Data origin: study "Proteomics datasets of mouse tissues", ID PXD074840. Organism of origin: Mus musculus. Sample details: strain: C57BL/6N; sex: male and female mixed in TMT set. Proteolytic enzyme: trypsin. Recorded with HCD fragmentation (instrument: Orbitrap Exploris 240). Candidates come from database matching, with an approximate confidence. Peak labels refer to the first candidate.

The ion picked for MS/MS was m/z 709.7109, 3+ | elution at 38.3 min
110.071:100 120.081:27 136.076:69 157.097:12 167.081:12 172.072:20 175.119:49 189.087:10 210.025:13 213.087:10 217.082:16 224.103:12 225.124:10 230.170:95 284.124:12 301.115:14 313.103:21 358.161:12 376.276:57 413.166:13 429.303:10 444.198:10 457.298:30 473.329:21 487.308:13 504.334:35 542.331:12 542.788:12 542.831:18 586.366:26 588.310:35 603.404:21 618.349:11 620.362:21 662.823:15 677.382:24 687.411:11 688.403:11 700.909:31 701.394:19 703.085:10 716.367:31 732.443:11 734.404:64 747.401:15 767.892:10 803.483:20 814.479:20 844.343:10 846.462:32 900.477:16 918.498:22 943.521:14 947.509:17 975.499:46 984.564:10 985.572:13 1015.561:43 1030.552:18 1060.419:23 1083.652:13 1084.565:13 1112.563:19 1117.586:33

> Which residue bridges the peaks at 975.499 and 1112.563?
Gap of 137.064 observed, consistent with residue mass 137.059 for histidine (H).

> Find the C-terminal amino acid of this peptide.
Lysine (K).

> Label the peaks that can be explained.
376.276 = y1, 504.334 = y2, 603.404 = y3, 732.443 = y4, 803.483 = y5, 1015.561 = y7, 358.161 = b3, 846.462 = b5, 975.499 = b6, 1112.563 = b7, 662.823 = b9^2+, 487.308 = y2-NH3, 225.124 = b2-H2O, 947.509 = a6, 1084.565 = a7, 284.124 = internal PDA, 413.166 = internal PDAE, 618.349 = internal MK(tmt)E, 110.071 = Imm-H, 230.170 = whole tag

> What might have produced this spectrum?
(ac)-SLDMK(tmt)EHPDAEVQK(tmt) (confident, 99%)

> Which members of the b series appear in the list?
b3, b5, b6, b7 and b9.